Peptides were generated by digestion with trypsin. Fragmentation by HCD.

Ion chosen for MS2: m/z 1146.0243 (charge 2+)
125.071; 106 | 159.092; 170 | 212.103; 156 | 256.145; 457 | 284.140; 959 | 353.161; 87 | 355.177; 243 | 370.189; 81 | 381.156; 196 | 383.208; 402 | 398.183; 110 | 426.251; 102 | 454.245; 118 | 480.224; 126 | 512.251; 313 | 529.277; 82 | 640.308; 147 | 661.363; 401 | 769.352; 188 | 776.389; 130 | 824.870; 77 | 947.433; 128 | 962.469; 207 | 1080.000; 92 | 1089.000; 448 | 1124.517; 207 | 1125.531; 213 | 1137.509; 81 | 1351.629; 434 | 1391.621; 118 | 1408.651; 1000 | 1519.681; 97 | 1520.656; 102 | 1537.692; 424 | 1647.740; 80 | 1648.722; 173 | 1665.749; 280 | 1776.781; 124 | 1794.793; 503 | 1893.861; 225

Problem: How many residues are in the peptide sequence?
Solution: It has 18 residues.

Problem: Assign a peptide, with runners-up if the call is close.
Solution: (+43.01)-APWVEQEGPEYWDRETQK
Estimated confidence: secure
Not ruled out: none found

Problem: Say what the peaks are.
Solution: 661.363 y5, 776.389 y6, 962.469 y7, 1125.531 y8, 1351.629 y10, 1408.651 y11, 1537.692 y12, 769.352 y12(2+), 1665.749 y13, 1794.793 y14, 1893.861 y15, 947.433 y15(2+), 1089.000 y17(2+), 212.103 b2, 398.183 b3, 1391.621 y11-17, 1519.681 y12-18, 1520.656 y12-17, 1647.740 y13-18, 1648.722 y13-17, 824.870 y13-17(2+), 1776.781 y14-18, 1080.000 y17-18(2+), 370.189 a3, 1137.509 p-17(2+), 256.145 internal PW-28, 284.140 internal PW, 383.208 internal PWV, 512.251 internal PWVE, 640.308 internal PWVEQ, 159.092 Imm-W

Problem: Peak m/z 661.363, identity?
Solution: Assignment for m/z 661.363: y5, i.e. the last 5 residues (RETQK), charge 1+.

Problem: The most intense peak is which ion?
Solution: Identity of m/z 1408.651: y11 - the last 11 residues (GPEYWDRETQK), charge 1+.

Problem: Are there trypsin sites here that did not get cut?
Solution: 1: after R14.

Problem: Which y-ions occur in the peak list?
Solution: y5, y6, y7, y8, y10, y11, y12, y13, y14, y15 and y17.